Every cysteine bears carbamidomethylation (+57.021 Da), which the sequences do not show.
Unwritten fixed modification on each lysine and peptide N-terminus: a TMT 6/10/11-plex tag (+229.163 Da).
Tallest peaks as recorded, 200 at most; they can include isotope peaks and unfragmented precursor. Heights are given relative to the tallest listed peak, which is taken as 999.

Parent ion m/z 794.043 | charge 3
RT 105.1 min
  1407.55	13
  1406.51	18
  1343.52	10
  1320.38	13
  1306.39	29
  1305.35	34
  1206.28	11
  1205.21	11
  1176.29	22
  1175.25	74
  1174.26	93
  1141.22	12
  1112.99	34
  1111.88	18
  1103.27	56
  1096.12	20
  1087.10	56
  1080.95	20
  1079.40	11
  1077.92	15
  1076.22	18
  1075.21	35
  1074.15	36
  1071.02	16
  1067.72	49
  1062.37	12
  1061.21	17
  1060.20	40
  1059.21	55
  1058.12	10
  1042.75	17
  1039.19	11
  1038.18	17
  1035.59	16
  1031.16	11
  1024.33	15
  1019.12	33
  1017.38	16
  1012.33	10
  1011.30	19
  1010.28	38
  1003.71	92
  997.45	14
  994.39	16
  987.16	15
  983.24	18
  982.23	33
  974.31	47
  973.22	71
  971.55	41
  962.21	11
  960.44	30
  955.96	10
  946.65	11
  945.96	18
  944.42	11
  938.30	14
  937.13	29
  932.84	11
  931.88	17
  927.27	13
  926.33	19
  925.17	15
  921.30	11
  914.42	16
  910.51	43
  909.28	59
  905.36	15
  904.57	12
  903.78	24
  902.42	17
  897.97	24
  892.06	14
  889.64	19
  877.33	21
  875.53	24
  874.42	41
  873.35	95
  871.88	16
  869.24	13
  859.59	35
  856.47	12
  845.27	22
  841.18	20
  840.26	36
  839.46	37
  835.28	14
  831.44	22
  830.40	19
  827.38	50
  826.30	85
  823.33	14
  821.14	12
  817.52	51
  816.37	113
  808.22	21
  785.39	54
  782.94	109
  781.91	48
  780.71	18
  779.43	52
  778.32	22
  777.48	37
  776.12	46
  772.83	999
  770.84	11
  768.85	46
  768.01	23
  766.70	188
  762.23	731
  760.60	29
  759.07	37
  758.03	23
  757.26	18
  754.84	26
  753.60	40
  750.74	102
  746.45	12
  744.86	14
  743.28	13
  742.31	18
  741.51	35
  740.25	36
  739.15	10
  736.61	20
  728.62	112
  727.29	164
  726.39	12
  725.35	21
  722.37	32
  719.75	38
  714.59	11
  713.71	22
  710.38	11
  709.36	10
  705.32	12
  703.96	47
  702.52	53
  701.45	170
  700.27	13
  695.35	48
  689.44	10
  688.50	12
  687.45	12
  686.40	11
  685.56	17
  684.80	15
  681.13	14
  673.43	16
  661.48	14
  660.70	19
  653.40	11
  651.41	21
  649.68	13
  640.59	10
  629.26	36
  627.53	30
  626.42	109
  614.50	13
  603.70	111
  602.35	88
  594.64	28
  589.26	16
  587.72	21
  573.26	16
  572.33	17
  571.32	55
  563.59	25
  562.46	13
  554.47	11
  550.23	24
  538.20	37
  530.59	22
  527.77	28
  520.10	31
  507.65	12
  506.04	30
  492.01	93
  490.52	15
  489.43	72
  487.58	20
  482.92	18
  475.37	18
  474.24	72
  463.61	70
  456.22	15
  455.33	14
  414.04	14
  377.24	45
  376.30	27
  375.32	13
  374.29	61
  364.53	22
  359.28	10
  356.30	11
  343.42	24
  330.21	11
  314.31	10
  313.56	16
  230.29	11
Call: IMQVN(+0.98)GWDMTM(+15.99)VTHDQAR at M+1
Reliability: 0.90
PTMs: deamidation on N5 and oxidation on M11; Chemical formula: C97[13C]4H160N27[15N]O32S3; Calculated mass: 2378.1020 Da; Explained intensity: 20%; Organism: Homo sapiens; Order not shown by the fragments: I1-M2, W7-D8, M9-M11, H14-D15, Q16-R18
Peak identities: y3 at 374.29; y3 isotope at 375.32; b2 at 474.24; b2 isotope at 475.37; b3 at 602.35; y10++ at 603.70; y5 at 626.42; y5 isotope at 627.53; b4 at 701.45; b4 isotope at 702.52; y6 at 727.29; b5 at 816.37; b5 isotope at 817.52; y7 at 826.30; y7 isotope at 827.38; b6 at 873.35; b6 isotope at 874.42; b15++ at 1003.71; b8 at 1174.26; b8 isotope at 1175.25

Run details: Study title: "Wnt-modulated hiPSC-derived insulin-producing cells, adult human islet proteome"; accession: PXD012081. The material is from Homo sapiens. Sample conditions: run type: fraction series; material: hiPSC-derived pancreatic endocrine cells and adult pancreatic islets (mixed in TMT pool); extract: basic pH reversed-phase peptide fraction. Peptides were generated by digestion with trypsin. Instrument: Orbitrap Fusion (fragmentation by CID). Fragment m/z values are accurate only to about 0.5.